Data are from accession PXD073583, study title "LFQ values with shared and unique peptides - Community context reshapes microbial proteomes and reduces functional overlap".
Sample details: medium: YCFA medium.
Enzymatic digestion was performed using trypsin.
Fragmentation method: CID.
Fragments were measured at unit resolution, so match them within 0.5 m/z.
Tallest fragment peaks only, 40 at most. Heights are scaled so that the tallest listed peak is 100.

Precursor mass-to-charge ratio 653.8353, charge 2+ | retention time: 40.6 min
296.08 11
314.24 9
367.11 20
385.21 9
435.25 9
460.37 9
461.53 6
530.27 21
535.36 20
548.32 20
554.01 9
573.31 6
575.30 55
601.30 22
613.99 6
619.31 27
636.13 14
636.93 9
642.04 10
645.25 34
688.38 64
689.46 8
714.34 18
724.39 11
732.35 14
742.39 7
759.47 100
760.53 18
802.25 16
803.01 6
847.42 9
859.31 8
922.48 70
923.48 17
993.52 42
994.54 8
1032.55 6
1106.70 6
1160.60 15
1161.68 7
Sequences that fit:
1) EAIAYAIDNAQK - almost certain, 99%
Modifications: none | Elemental formula: C57H91N15O20 | Error: -0.3 ppm | Explained intensity: 82% | Cleavages seen: 9 of 11 | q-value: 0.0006 | Protein match: UDP-N-acetylmuramoyl-L-alanyl-D-glutamate--2,6-diaminopimelate ligase (murE, A0A1M6EX49) | Position in protein: 446-457 | Protein's organism: Butyrivibrio fibrisolvens | Precursor neutral mass: 1305.656 Da
Fragment matches: [(460.37, "y4"), (575.30, "y5"), (688.38, "y6"), (759.47, "y7"), (922.48, "y8"), (993.52, "y9"), (1106.70, "y10"), (554.01, "y10++"), (314.24, "b3"), (385.21, "b4"), (548.32, "b5"), (619.31, "b6"), (732.35, "b7"), (847.42, "b8"), (1032.55, "b10"), (1160.60, "b11"), (742.39, "y7-NH3"), (296.08, "b3-H2O"), (530.27, "b5-H2O"), (601.30, "b6-H2O"), (714.34, "b7-H2O"), (645.25, "prec-H2O++"), (689.46, "y6 M+1"), (760.53, "y7 M+1"), (923.48, "y8 M+1"), (994.54, "y9 M+1"), (1161.68, "b11 M+1")]